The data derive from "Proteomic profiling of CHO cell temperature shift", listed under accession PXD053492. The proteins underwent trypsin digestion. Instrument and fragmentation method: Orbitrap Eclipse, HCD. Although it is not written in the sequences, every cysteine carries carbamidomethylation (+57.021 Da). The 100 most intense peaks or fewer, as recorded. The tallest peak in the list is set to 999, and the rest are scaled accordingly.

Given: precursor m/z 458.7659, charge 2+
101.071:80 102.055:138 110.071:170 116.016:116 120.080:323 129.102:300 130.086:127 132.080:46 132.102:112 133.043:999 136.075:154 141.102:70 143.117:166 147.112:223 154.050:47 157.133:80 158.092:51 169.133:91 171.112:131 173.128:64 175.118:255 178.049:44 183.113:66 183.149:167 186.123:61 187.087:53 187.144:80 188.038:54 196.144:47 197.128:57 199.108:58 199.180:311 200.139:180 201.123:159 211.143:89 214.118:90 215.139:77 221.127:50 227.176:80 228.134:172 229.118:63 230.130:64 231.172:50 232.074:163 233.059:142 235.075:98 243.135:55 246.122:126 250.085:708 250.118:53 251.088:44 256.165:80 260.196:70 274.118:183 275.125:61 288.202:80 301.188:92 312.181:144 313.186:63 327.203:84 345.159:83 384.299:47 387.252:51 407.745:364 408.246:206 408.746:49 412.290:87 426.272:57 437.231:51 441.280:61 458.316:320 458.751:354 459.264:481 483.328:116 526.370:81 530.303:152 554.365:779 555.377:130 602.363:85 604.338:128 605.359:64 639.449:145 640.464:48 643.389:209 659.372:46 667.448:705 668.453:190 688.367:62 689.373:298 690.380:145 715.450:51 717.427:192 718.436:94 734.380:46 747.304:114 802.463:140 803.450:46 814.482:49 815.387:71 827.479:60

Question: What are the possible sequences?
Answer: KGLIAAICA
Reliability: 99%

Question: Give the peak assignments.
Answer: 250.085 y2 | 186.123 b2 | 412.290 b4 | 483.328 b5 | 554.365 b6 | 667.448 b7 | 827.479 b8 | 232.074 y2-H2O | 345.159 y3-H2O | 384.299 a4 | 526.370 a6 | 639.449 a7 | 133.043 imm(C(cam)) | 251.088 y2 M+1 | 668.453 b7 M+1

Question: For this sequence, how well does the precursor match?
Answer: The m/z calculates to 458.7679, so the error is -4.3 ppm.

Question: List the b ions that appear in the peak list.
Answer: b2, b4, b5, b6, b7 and b8.

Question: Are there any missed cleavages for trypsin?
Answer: The peptide has 1, after K1.